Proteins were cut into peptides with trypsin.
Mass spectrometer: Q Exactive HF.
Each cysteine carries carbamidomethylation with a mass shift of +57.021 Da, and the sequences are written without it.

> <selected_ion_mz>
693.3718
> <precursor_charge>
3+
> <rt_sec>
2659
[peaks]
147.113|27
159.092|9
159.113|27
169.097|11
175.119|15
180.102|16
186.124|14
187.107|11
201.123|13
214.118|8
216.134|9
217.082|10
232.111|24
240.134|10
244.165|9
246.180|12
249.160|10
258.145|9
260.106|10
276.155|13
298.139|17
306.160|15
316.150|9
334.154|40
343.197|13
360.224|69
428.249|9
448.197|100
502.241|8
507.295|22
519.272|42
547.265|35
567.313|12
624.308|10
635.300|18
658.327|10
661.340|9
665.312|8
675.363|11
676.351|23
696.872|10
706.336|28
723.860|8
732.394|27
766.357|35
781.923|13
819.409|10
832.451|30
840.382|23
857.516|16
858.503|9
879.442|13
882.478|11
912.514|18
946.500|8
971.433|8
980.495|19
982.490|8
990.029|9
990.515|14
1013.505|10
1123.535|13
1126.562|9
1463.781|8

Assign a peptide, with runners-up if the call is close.
#1 VSEVTVASAETFPLKKDEK	0.99

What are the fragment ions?
- 147.113: y1
- 159.113: a2
- 169.097: b2-H2O
- 187.107: b2
- 258.145: y2-H2O
- 276.155: y2
- 298.139: b3-H2O
- 316.150: b3
- 502.241: y4-NH3
- 519.272: y4
- 696.872: y12²⁺
- 732.394: y13²⁺
- 781.923: y14²⁺
- 832.451: y15²⁺
- 857.516: y7
- 946.500: y17²⁺
- 990.029: y18²⁺
- 1463.781: y13
Probable second peptide in the scan: GASHSALTDMQTITQESSSK [z=3] - b7 624.308, y6 665.312, y7 766.357, b9 840.382, y8 879.442, y9 980.495